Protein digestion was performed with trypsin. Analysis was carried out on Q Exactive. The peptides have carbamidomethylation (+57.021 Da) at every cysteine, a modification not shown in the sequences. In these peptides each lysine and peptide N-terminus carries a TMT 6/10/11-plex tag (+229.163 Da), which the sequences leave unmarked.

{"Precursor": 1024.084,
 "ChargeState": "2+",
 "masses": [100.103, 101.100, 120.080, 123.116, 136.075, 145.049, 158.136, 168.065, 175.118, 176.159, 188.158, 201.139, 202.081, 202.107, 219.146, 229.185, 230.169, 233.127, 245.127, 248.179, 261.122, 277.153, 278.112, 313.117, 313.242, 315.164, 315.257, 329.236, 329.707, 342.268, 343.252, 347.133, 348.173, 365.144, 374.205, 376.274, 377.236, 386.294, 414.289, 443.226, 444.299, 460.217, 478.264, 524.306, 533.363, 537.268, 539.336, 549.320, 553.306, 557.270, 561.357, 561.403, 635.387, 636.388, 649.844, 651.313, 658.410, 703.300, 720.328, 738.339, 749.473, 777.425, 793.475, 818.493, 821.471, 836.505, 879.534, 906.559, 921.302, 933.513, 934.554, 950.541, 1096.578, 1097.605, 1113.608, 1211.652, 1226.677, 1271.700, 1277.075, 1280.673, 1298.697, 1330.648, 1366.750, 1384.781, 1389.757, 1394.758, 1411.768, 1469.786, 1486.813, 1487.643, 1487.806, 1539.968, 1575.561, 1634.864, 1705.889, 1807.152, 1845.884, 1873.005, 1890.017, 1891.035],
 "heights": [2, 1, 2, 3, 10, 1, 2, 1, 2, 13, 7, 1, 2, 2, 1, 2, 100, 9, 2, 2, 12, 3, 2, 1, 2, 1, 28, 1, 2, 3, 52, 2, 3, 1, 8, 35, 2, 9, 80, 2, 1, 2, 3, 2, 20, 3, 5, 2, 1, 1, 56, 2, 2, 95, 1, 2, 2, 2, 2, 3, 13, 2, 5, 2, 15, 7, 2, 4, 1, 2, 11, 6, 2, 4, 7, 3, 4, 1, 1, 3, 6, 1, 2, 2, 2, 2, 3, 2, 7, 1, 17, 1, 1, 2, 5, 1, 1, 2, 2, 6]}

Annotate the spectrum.
376.274 [y1 +K], 539.336 [y2 +Y], 636.388 [y3 +P], 749.473 [y4 +L], 836.505 [y5 +S], 950.541 [y6 +N], 1113.608 [y7 +Y], 1226.677 [y8 +L], 1389.757 [y9 +Y], 1486.813 [y10 +P], 343.252 [b1 +I], 414.289 [b2 +A], 561.357 [b3 +F], 658.410 [b4 +P], 821.471 [b5 +Y], 934.554 [b6 +L], 1097.605 [b7 +Y], 1211.652 [b8 +N], 1298.697 [b9 +S], 1411.768 [b10 +L], 818.493 [y5-18], 933.513 [y6-17], 1096.578 [y7-17], 1469.786 [y10-17], 1280.673 [b9-18], 1394.758 [b10-17], 315.257 [a1], 386.294 [a2], 533.363 [a3], 793.475 [a5], 906.559 [a6], 202.081 [int(NS)], 233.127 [int(PY-28)], 245.127 [int(FP)], 261.122 [int(PY)], 277.153 [int(YL)], 278.112 [int(YN)], 315.164 [int(NSL)], 347.133 [int(YNS-18)], 365.144 [int(YNS)], 374.205 [int(PYL)], 537.268 [int(PYLY)], 651.313 [int(PYLYN)], 738.339 [int(PYLYNS)], 120.080 [immonium F], 136.075 [immonium Y], 230.169 [tag ion]

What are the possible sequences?
IAFPYLYNSLPYK
Estimated probability: 99%
Could also be: none

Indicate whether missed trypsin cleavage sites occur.
No missed cleavages.